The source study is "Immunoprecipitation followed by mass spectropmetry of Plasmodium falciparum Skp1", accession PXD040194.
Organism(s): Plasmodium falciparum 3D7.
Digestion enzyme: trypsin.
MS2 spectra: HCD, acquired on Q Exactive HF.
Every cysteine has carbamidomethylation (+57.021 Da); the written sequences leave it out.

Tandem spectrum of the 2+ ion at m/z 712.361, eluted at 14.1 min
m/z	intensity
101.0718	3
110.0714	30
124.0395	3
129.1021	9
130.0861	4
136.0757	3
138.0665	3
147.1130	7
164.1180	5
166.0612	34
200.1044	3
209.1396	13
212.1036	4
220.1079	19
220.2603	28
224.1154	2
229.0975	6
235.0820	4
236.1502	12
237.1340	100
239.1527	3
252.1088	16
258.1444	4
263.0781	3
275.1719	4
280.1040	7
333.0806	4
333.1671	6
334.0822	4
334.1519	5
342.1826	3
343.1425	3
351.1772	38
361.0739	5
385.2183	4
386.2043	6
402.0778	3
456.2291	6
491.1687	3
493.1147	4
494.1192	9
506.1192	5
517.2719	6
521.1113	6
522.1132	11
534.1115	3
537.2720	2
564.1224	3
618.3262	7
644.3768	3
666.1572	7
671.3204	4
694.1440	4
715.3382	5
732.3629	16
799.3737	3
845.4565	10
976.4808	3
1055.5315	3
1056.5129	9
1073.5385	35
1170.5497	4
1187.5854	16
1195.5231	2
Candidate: VHNPMINTNQQK [0.99]
Modifications: none
Elemental formula: C59H98N20O19S
Calculated monoisotopic mass: 1422.7038 Da
Matched intensity: 65%
Bond coverage: 9 of 11
Source protein: 40S ribosomal protein S17, putative (PF3D7_1242700, Q8I502)
Observed mass: 1422.707 Da
Identified fragments: Imm-Q (101.07); Imm-H (110.07); y1-H2O (129.10); y1-NH3 (130.09); y1 (147.11); a2 (209.14); internal NP (212.10); internal HN-CO (224.12); b2 (237.13); internal HN (252.11); y2-NH3 (258.14); y2 (275.17); b3-H2O (333.17); b3-NH3 (334.15); internal PMI (342.18); internal NPM (343.14); b3 (351.18); y3-H2O (385.22); y3-NH3 (386.20); internal NPMI (456.23); y4 (517.27); y9^2 (537.27); y5 (618.33); internal PMINTN (671.32); y6-NH3 (715.34); y6 (732.36); y7 (845.46); y8 (976.48); y9-H2O (1055.53); y9-NH3 (1056.51); y9 (1073.54); y10-NH3 (1170.55); y10 (1187.59)